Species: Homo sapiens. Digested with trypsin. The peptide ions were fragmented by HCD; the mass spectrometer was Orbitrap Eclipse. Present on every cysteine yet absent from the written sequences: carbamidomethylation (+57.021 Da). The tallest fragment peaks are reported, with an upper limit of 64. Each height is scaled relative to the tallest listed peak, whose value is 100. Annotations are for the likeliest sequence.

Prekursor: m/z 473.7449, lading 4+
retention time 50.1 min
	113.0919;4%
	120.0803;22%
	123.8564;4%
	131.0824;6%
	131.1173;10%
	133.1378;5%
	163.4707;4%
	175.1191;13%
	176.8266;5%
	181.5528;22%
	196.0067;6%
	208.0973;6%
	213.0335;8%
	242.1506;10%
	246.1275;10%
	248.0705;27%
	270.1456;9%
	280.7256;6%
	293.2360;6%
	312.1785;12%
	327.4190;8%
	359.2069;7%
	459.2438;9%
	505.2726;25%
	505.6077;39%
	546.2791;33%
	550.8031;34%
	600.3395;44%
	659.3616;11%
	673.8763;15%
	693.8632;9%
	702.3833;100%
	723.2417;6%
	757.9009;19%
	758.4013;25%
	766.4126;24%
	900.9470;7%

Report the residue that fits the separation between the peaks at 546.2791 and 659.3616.
The gap is 113.0825, which matches leucine or isoleucine (L/I), residue mass 113.0841.

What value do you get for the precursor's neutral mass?
Applying (m/z − 1.00728) × 4 yields 1890.950 Da.

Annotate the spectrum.
- 175.1191: y1 +R
- 312.1785: y2 +H
- 459.2438: y3 +F
- 546.2791: y4 +S
- 659.3616: y5 +L
- 550.8031: y9 2+
- 600.3395: y10 2+ +V
- 673.8763: y11 2+ +F
- 702.3833: y12 2+ +G
- 766.4126: y13 2+ +Q
- 248.0705: b2 +SC
- 693.8632: y12-NH3 2+
- 757.9009: y13-NH3 2+
- 242.1506: internal LQ
- 120.0803: imm(F)
- 758.4013: y13-NH3 2+ M+1

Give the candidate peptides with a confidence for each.
SCLQGFVGREVLSFHR, 0.99

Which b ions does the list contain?
b2.

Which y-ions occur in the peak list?
y1, y2, y3, y4, y5, y9, y10, y11, y12 and y13.

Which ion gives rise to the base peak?
The signal at m/z 702.3833 corresponds to y12 2+, namely the last 12 residues (GFVGREVLSFHR), charge 2+.